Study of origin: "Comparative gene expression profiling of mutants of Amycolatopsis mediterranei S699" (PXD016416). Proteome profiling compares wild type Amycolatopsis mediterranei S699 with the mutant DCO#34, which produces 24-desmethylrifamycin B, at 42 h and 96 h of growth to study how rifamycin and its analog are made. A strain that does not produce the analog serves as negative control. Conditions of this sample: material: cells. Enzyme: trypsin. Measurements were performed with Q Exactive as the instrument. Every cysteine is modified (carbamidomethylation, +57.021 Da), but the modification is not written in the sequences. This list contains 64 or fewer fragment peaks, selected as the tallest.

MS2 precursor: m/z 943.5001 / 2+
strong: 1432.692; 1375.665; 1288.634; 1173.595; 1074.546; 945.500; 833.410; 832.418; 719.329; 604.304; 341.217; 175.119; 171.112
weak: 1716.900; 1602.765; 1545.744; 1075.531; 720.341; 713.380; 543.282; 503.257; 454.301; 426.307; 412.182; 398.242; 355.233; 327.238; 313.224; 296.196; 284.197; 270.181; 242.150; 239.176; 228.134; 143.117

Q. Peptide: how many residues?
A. Residue count: 18.

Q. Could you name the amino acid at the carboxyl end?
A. Arginine, R.

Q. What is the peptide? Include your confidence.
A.
#1 VALGLGSDVEILDTNVDR: 99%

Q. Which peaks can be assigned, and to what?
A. 175.119 y1, 503.257 y4, 604.304 y5, 719.329 y6, 832.418 y7, 945.500 y8, 1074.546 y9, 1173.595 y10, 1288.634 y11, 1375.665 y12, 1432.692 y13, 171.112 b2, 284.197 b3, 341.217 b4, 454.301 b5, 713.380 b8, 143.117 a2, 313.224 a4, 426.307 a5, 228.134 internal GLG, 242.150 internal ALG, 355.233 internal ALGL

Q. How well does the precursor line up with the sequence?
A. With a calculated m/z of 943.4969, the error comes to +3.4 ppm.

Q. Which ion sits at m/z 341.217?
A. m/z 341.217 is identified as b4, representing the first 4 residues (VALG), charge 1+.